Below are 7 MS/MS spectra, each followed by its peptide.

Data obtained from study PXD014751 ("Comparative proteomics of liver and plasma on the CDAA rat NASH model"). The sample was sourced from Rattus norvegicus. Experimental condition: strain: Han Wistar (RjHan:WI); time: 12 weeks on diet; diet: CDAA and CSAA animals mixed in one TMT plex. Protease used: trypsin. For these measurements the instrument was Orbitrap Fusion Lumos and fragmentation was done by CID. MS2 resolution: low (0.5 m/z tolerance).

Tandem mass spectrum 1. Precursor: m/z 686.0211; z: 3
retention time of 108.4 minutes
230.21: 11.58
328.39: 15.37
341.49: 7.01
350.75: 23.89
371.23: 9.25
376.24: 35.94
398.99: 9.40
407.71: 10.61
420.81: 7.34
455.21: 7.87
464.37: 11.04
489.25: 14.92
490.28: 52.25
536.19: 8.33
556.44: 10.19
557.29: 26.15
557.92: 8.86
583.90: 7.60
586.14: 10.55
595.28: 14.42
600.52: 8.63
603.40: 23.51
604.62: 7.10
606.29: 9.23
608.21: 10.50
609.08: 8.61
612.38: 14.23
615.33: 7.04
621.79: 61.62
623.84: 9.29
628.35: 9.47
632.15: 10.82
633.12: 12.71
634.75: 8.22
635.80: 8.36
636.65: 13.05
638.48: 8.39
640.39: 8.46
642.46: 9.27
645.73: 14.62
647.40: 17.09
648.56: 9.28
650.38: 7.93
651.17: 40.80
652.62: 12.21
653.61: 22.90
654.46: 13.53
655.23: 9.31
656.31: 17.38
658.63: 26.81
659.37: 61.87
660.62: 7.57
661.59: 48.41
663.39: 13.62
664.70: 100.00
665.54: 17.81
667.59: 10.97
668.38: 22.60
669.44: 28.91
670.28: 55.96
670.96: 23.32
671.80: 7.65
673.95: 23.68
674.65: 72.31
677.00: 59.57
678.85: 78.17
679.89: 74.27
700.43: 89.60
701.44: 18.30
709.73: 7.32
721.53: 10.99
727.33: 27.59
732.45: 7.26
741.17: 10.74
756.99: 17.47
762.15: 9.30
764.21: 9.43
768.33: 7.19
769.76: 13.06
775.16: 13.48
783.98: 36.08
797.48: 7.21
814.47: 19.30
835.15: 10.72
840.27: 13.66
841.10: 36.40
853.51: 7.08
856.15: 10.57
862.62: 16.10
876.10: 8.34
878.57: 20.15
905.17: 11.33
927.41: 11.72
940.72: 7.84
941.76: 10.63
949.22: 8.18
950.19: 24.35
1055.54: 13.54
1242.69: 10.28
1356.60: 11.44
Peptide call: [TMT6plex]-QHMDVSGEENPLNK[TMT6plex] (secure)
Matched intensity: 31%; Observed mass: 2055.041 Da
Peak labels:
- 371.23: b(4)²⁺
- 376.24: y(1)
- 420.81: b(5)²⁺
- 464.37: b(6)²⁺
- 490.28: y(2)
- 557.29: b(8)²⁺
- 603.40: y(3)
- 621.79: b(9)²⁺
- 658.63: y(10)²⁺
- 678.85: b(10)²⁺
- 700.43: y(4)
- 701.44: y(4) iso1
- 727.33: b(11)²⁺
- 741.17: b(4)
- 783.98: b(12)²⁺
- 797.48: y(5)-NH3
- 814.47: y(5)
- 840.27: b(5)
- 841.10: b(13)²⁺
- 927.41: b(6)
- 1242.69: b(9)
- 1356.60: b(10)

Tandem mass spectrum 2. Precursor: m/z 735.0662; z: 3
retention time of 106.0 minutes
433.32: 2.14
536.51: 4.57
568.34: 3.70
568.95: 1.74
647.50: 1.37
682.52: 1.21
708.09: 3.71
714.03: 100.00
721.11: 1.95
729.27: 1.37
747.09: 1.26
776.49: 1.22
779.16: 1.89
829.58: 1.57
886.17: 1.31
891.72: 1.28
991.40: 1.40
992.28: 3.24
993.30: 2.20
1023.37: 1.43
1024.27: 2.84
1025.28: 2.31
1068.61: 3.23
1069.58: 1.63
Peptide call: [TMT6plex]-QASM[Oxidation]K[TMT6plex]DYEETIGK[TMT6plex] (probable)
Matched intensity: 75%; Observed mass: 2202.177 Da
Peak labels:
- 433.32: y(2)
- 568.34: b(6)²⁺
- 714.03: b(8)²⁺
- 1068.61: y(7)
- 1069.58: y(7) iso1

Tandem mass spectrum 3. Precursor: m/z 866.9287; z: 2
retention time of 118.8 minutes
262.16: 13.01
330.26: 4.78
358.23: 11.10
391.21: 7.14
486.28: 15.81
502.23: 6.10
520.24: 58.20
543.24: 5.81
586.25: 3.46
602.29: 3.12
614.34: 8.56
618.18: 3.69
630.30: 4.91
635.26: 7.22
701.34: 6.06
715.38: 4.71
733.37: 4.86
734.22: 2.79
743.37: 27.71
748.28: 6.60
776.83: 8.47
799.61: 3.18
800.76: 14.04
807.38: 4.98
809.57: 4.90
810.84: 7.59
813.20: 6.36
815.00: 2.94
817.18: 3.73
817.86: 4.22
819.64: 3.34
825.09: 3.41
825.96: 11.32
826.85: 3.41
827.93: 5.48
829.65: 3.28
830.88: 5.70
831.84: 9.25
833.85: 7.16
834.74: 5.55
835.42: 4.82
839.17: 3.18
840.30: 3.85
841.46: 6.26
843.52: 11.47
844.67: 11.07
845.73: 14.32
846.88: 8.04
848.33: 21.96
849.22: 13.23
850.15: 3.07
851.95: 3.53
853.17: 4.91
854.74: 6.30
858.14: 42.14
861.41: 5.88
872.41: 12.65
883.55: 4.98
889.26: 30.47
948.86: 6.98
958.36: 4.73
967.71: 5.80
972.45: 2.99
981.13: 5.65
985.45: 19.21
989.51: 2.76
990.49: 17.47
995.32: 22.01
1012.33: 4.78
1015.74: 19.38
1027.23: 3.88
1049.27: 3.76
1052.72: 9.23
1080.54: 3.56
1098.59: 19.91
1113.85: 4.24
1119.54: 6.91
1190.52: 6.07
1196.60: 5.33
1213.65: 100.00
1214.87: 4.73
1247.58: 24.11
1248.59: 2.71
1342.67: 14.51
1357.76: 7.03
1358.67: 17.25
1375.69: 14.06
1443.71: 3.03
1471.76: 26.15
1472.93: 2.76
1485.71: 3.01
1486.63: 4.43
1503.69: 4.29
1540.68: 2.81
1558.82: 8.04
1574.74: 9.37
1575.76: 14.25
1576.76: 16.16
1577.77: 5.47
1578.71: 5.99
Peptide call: [TMT6plex]-QQGAEELLDEESR (secure)
Matched intensity: 55%; Observed mass: 1731.843 Da
Peak labels:
- 262.16: y(2)
- 330.26: a(1)
- 358.23: b(1)
- 391.21: y(3)
- 486.28: b(2)
- 502.23: y(4)-H2O
- 520.24: y(4)
- 543.24: b(3)
- 614.34: b(4)
- 618.18: y(5)-NH3
- 635.26: y(5)
- 715.38: a(5)
- 743.37: b(5)
- 748.28: y(6)
- 843.52: y(7)-H2O
- 858.14: precursor-H2O²⁺
- 861.41: y(7)
- 872.41: b(6)
- 972.45: y(8)-H2O
- 985.45: b(7)
- 990.49: y(8)
- 1080.54: b(8)-H2O
- 1098.59: b(8)
- 1119.54: y(9)
- 1190.52: y(10)
- 1196.60: b(9)-NH3
- 1213.65: b(9)
- 1247.58: y(11)
- 1248.59: y(11) iso1
- 1342.67: b(10)
- 1358.67: y(12)-NH3
- 1375.69: y(12)
- 1443.71: a(11)
- 1471.76: b(11)
- 1472.93: b(11) iso1
- 1540.68: b(12)-H2O
- 1558.82: b(12)

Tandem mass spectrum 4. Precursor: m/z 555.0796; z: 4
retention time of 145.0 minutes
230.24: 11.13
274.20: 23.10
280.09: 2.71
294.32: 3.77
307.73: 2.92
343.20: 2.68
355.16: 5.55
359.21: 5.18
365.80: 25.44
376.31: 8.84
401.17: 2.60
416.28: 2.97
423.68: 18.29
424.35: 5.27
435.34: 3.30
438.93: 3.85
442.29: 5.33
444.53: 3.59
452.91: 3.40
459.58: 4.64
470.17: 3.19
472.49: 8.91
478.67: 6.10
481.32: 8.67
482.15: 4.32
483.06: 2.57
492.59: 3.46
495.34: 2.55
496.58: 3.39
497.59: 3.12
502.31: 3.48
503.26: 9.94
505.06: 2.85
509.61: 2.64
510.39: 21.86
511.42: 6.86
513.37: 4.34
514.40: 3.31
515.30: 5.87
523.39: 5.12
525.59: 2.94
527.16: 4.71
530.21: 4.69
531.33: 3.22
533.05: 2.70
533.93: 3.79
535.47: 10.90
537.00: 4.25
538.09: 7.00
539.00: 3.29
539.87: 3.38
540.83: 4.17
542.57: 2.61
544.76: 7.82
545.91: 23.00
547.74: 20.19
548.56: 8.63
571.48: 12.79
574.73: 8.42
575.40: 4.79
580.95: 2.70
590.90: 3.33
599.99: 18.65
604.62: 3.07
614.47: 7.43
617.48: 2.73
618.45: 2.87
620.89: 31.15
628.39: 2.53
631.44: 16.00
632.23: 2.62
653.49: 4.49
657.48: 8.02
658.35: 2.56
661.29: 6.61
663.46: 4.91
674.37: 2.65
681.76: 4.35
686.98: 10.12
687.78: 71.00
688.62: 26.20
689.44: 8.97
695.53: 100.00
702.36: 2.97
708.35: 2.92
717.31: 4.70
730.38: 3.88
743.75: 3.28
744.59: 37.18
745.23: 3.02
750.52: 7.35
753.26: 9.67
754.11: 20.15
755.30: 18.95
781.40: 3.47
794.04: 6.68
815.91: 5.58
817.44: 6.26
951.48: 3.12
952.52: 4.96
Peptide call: [TMT6plex]-K[TMT6plex]MWDELPEVVRK[TMT6plex] (secure)
Matched intensity: 18%; Observed mass: 2216.289 Da
Peak labels:
- 365.80: y(4)²⁺
- 376.31: y(1)
- 510.39: b(4)²⁺
- 535.47: y(7)²⁺
- 574.73: b(5)²⁺
- 599.99: y(8)²⁺
- 631.44: y(3) or b(6)²⁺
- 657.48: y(9)²⁺
- 744.59: b(8)²⁺

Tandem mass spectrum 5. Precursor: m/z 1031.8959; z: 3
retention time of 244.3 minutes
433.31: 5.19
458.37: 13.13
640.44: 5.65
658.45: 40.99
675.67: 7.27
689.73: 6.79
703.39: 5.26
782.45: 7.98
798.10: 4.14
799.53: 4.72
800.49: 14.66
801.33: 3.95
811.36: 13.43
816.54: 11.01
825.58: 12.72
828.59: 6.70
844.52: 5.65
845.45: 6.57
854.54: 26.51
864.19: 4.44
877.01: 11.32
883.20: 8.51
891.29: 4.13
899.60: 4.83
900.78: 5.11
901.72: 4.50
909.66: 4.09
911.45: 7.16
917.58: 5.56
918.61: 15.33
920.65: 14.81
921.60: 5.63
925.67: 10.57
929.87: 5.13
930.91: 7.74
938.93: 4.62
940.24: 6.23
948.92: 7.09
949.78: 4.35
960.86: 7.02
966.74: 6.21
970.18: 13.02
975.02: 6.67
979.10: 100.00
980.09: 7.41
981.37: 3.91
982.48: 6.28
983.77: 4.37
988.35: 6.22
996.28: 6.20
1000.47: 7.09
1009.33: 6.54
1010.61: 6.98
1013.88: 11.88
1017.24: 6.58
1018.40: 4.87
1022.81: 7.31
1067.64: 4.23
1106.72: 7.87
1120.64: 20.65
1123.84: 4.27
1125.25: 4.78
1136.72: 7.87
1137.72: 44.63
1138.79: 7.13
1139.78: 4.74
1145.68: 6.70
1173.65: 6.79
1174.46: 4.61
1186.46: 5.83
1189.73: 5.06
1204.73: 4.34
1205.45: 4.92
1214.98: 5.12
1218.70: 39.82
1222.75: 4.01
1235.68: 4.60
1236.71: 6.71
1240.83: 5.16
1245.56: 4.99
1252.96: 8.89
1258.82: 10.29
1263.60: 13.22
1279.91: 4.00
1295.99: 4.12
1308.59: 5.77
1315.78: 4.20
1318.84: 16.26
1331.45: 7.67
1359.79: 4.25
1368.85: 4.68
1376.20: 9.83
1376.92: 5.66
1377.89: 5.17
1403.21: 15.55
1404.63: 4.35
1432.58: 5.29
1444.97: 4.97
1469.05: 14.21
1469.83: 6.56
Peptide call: [TMT6plex]-IDMNLTDLLGELQRDPWPVPQGK[TMT6plex] (secure)
Matched intensity: 47%; Observed mass: 3092.666 Da
Peak labels:
- 433.31: y(2)
- 458.37: b(2)
- 640.44: y(4)-H2O
- 658.45: y(4)
- 703.39: b(4)
- 799.53: b(5)-NH3
- 816.54: b(5)
- 825.58: y(12)²⁺
- 854.54: y(6)
- 899.60: b(6)-H2O
- 917.58: b(6)
- 918.61: y(14)²⁺
- 970.18: b(15)-H2O²⁺
- 979.10: b(15)²⁺
- 1120.64: b(17)²⁺
- 1137.72: y(8)
- 1138.79: y(8) iso1
- 1145.68: b(8)
- 1218.70: b(19)²⁺
- 1252.96: y(9) or y(20)²⁺
- 1258.82: b(9)
- 1315.78: b(10)
- 1318.84: y(21)²⁺
- 1359.79: b(22)²⁺
- 1376.20: y(22)²⁺

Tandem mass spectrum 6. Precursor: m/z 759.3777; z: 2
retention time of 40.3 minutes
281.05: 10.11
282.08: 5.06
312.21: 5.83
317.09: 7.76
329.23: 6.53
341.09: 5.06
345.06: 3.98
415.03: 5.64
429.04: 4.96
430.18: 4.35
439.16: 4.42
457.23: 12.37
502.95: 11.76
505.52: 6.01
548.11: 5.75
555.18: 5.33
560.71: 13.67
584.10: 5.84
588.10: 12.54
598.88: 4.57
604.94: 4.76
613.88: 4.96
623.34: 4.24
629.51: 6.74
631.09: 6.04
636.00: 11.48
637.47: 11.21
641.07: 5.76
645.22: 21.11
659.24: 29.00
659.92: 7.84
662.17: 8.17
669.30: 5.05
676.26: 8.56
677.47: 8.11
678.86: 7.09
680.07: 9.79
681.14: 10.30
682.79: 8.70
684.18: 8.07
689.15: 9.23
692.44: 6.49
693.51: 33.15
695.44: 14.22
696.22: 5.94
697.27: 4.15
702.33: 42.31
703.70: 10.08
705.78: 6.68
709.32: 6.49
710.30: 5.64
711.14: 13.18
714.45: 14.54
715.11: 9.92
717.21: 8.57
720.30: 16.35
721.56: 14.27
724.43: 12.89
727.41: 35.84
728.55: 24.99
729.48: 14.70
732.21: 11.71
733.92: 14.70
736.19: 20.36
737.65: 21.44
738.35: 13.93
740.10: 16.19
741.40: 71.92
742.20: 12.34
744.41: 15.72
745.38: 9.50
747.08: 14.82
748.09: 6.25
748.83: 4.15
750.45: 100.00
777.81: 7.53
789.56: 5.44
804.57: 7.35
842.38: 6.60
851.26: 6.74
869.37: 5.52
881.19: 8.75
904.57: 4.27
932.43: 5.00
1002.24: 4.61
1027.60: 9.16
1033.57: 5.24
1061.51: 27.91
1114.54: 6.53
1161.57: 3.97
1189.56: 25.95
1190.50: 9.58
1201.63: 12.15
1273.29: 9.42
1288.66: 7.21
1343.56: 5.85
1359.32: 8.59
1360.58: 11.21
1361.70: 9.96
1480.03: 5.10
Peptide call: [TMT6plex]-SSSGQQQEQPGR (secure)
Matched intensity: 27%; Observed mass: 1516.741 Da
Peak labels:
- 312.21: y(3)-NH3
- 317.09: b(1)
- 329.23: y(3)
- 439.16: y(4)-H2O
- 457.23: y(4)
- 548.11: b(4)
- 659.24: b(5)-NH3
- 676.26: b(5)
- 714.45: y(6)
- 750.45: precursor-H2O²⁺
- 804.57: b(6)
- 842.38: y(7)
- 932.43: b(7)
- 1027.60: y(9)
- 1033.57: a(8)
- 1061.51: b(8)
- 1114.54: y(10)
- 1161.57: a(9)
- 1189.56: b(9)
- 1190.50: b(9) iso1
- 1201.63: y(11)
- 1343.56: b(11)

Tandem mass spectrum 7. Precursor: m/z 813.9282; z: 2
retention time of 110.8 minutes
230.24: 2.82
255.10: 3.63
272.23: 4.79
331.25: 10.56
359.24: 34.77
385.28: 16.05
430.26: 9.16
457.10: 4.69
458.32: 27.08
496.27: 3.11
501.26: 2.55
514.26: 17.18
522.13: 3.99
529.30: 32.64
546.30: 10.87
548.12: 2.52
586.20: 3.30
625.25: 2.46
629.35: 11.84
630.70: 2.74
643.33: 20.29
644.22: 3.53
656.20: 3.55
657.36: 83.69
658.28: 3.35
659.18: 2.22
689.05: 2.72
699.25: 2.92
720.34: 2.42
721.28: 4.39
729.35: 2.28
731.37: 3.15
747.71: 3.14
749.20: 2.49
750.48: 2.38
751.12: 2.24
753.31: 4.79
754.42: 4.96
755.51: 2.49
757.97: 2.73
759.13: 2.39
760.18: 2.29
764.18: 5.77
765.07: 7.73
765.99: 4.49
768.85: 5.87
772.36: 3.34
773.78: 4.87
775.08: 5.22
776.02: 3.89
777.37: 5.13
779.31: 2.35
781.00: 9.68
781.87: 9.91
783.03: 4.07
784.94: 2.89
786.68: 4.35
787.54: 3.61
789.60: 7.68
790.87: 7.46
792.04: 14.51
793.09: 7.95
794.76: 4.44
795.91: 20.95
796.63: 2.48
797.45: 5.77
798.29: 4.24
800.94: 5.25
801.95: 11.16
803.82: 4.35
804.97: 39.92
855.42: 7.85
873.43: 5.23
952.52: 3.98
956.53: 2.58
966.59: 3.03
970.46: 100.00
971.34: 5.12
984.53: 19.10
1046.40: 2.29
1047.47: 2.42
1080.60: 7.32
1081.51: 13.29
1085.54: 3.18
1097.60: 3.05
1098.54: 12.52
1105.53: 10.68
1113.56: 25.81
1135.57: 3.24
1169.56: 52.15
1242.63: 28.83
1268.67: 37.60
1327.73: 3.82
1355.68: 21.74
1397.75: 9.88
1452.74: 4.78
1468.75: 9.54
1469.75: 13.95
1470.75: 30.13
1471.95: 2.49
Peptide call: [TMT6plex]-EVAQPTEEELPR (secure)
Matched intensity: 65%; Observed mass: 1625.842 Da
Peak labels:
- 255.10: y(2)-NH3
- 272.23: y(2)
- 331.25: a(1)
- 359.24: b(1)
- 385.28: y(3)
- 430.26: a(2)
- 458.32: b(2)
- 496.27: y(4)-H2O
- 501.26: a(3)
- 514.26: y(4)
- 529.30: b(3)
- 629.35: a(4)
- 643.33: y(5)
- 644.22: y(5) iso1
- 657.36: b(4)
- 658.28: b(4) iso1
- 772.36: y(6)
- 804.97: precursor-H2O²⁺
- 873.43: y(7)
- 952.52: y(8)-H2O
- 956.53: a(7)
- 966.59: b(7)-H2O
- 970.46: y(8)
- 971.34: y(8) iso1
- 984.53: b(7)
- 1080.60: y(9)-H2O
- 1081.51: y(9)-NH3
- 1085.54: a(8)
- 1098.54: y(9)
- 1113.56: b(8)
- 1169.56: y(10)
- 1242.63: b(9)
- 1268.67: y(11)
- 1327.73: a(10)
- 1355.68: b(10)
- 1452.74: b(11)